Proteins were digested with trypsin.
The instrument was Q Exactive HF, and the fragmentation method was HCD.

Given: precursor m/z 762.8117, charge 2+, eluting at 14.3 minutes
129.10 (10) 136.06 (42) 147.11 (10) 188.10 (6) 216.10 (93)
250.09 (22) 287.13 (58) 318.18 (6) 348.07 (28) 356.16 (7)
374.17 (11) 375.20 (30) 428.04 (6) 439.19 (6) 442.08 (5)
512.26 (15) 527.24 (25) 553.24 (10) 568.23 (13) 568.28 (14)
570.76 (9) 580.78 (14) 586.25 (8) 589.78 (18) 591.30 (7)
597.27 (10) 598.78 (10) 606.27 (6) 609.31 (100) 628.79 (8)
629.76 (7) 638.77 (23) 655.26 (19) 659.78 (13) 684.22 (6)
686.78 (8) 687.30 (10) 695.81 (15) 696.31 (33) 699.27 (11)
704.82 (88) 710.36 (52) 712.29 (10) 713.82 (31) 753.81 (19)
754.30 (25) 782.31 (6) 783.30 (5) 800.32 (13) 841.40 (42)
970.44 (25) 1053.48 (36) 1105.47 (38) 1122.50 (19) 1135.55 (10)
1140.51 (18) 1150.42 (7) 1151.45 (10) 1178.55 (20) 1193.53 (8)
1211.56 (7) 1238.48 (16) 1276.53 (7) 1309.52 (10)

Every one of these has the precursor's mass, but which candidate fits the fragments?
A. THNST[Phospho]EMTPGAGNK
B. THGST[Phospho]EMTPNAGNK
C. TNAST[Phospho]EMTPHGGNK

Option C: TNAST[Phospho]EMTPHGGNK. Matches among the b and y ions: 3 for A, 3 for B and 18 for C.

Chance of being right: 0.99
Fragment assignments: 147.11 (y1 +K) | 318.18 (y3 +GN) | 375.20 (y4 +G) | 512.26 (y5 +H) | 609.31 (y6 +P) | 710.36 (y7 +T) | 841.40 (y8 +M) | 970.44 (y9 +E) | 1151.45 (y10 +T[Phospho]) | 1238.48 (y11 +S) | 1309.52 (y12 +A) | 655.26 (y12++) | 712.29 (y13++ +N) | 216.10 (b2 +TN) | 287.13 (b3 +A) | 374.17 (b4 +S) | 684.22 (b6 +T[Phospho]E) | 1150.42 (b10) | 129.10 (y1-H2O) | 1053.48 (y10-H3PO4) | 527.24 (y10-H3PO4++) | 1140.51 (y11-H3PO4) | 570.76 (y11-H3PO4++) | 1211.56 (y12-H3PO4) | 606.27 (y12-H3PO4++) | 356.16 (b4-H2O) | 586.25 (b6-H3PO4) | 188.10 (a2) | 713.82 (parent-H3PO4++) | 753.81 (parent-H2O++) | 754.30 (parent-NH3++)